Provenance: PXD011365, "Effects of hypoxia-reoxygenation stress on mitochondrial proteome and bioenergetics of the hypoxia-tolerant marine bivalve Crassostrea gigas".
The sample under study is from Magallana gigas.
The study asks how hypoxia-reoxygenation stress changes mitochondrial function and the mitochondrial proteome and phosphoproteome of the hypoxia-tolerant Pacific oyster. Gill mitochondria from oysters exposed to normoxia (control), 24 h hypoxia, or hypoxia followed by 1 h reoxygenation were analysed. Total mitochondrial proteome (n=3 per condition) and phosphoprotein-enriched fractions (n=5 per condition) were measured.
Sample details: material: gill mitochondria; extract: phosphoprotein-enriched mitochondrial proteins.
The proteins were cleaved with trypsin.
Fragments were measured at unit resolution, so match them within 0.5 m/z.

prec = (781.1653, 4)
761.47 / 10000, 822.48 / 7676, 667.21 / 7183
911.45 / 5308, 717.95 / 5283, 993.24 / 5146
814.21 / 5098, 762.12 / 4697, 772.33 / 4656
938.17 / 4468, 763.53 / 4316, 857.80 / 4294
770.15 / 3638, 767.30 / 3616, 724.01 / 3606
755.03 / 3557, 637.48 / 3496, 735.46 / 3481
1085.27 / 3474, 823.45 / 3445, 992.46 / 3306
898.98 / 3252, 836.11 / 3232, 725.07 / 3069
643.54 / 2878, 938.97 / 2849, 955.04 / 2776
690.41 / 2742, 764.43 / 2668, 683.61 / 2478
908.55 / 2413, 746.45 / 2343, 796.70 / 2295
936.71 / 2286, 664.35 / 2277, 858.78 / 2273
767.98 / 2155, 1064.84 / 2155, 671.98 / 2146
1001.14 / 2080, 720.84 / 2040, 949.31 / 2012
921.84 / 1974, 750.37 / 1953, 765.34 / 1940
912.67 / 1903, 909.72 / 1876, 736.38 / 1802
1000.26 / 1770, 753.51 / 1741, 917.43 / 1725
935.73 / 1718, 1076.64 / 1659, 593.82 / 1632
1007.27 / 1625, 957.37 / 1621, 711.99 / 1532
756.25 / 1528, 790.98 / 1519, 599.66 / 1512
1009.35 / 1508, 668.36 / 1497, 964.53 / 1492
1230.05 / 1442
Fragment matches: y5 at 664.35; y6 at 735.46; y6 M+1 at 736.38; b14^2+ at 814.21; y7 at 822.48; y7 M+1 at 823.45; b15^2+ at 857.80; y8 at 935.73; b17^2+ at 964.53; y18^2+ at 992.46; b18^2+ at 1000.26
Best hit: LQNIEDNVPDKNVFSTIASTISALQLYK
Match confidence: 0.90
Modifications: none | Calculated monoisotopic mass: 3120.6343 Da | Precursor error: -0.7 ppm | Matched intensity: 19% | Bonds covered: 9 of 27 | Observed mass: 3120.632 Da | Residues the ladder does not order: L1-D10, K11-F14, T16-I17, S19-T20, L24-K28